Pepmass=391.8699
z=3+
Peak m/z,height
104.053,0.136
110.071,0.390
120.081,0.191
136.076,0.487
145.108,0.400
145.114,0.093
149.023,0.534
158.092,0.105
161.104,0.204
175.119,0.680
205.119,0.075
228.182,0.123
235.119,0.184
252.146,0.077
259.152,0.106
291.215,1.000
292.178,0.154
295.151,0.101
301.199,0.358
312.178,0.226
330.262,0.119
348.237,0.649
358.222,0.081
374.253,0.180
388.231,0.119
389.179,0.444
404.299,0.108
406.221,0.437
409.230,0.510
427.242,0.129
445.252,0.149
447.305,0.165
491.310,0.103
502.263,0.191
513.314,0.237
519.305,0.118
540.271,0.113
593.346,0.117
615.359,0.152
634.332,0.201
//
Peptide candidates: {"[iTRAQ4plex]-FNIDMPHR": "99%"}
PTMs: an iTRAQ 4-plex tag on the N-terminus; Formula: C49[13C]3H80N15[15N]O13S; Monoisotopic mass: 1172.5882 Da; Backbone bonds with an ion: 7 of 7; Species: Mus musculus; Precursor neutral mass: 1172.588 Da
Identified fragments: 104.05 (imm(M)) | 110.07 (imm(H)) | 120.08 (imm(F)) | 145.11 (tag ion) | 158.09 (y1-NH3) | 175.12 (y1) | 205.12 (y3 2+) | 292.18 (b1) | 295.15 (y2-NH3) | 312.18 (y2) | 406.22 (b2) | 409.23 (y3) | 491.31 (a3) | 519.31 (b3) | 540.27 (y4) | 634.33 (b4)

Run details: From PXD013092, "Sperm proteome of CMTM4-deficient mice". Origin (species): Mus musculus. The sample: material: sperm; itraq mix: Cmtm4 knockout and wild type. Digestion protease: trypsin. Spectrometer: Q Exactive.